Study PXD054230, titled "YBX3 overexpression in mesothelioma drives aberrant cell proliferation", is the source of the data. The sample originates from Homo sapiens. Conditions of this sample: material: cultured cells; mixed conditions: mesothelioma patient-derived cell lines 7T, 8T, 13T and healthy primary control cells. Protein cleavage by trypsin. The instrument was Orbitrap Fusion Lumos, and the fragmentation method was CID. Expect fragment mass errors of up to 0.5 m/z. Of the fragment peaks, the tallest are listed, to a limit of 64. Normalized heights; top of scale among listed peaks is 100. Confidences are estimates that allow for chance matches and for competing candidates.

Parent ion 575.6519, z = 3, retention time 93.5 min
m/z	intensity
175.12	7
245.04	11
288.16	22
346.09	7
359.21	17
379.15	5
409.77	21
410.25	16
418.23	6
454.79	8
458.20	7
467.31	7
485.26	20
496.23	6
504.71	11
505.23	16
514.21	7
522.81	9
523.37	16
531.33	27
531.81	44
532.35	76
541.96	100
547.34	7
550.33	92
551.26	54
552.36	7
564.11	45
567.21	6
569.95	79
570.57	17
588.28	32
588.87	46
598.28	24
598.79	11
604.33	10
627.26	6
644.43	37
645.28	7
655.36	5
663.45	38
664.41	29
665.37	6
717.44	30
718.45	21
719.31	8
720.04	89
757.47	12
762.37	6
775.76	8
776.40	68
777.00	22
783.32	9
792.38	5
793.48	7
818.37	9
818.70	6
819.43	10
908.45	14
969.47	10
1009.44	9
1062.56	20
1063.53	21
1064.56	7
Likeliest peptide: (tmtpro)-LEGLTDEIN(deam)FLR [90%]
Modified residues: a TMTpro tag on the N-terminus and deamidation on N9; Chemical formula: C71[13C]7H126N16[15N]2O25; Explained intensity: 38%; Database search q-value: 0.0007; Protein's organism: Homo sapiens
Peak labels: 175.12 = y1, 288.16 = y2, 550.33 = y4, 663.45 = y5, 792.38 = y6, 505.23 = y8(2+), 547.34 = b2, 604.33 = b3, 717.44 = b4, 359.21 = b4(2+), 818.37 = b5, 409.77 = b5(2+), 467.31 = b6(2+), 1062.56 = b7, 531.81 = b7(2+), 588.28 = b8(2+), 776.40 = b11(2+), 458.20 = b6-H2O(2+), 522.81 = b7-H2O(2+), 569.95 = prec-H2O(3+)